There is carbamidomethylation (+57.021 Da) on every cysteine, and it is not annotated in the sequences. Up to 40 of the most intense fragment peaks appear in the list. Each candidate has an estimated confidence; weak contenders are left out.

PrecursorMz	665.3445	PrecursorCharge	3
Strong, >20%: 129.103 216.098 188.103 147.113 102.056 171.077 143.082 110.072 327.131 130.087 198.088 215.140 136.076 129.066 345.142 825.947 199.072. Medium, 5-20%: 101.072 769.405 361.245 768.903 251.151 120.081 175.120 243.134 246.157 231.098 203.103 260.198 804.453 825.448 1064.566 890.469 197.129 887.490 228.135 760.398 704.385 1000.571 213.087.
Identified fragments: 147.113 y1, 260.198 y2, 361.245 y3, 804.453 y7, 1064.566 y9, 704.385 y12²⁺, 768.903 y13²⁺, 825.448 y14²⁺, 216.098 b2, 345.142 b3, 129.103 y1-H2O, 130.087 y1-NH3, 887.490 y8-CH4SO, 1000.571 y9-CH4SO, 198.088 b2-H2O, 199.072 b2-NH3, 327.131 b3-H2O, 188.103 a2, 197.129 TL-H2O internal, 203.103 TE-CO internal, 213.087 TE-H2O internal, 215.140 TL internal, 228.135 VQ internal, 231.098 TE internal, 243.134 EI internal, 101.072 Imm-Q, 102.056 Imm-E, 769.405 y13²⁺ iso1, 825.947 y14²⁺ iso1
Peptide: NTEIENTKLM(+15.99)SEVQTLK (confidence 99%)
Modifications: oxidation on M10; Molecular formula: C83H144N22O32S; Calculated mass: 1993.0038 Da; Mass error: +4.0 ppm; Explained intensity: 76%; Bonds covered: 9 of 16; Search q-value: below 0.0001; Protein match: Tax1-binding protein 1 (TAX1BP1, Q86VP1); Residues: 289-305; Neutral mass: 1993.012 Da; Order not shown by the fragments: N1-T2, N6-K8, L9-M10, S11-Q14

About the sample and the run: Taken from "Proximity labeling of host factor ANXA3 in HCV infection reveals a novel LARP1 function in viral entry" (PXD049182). Cleaved with trypsin. Fragmentation was carried out by HCD, with Q Exactive as the instrument.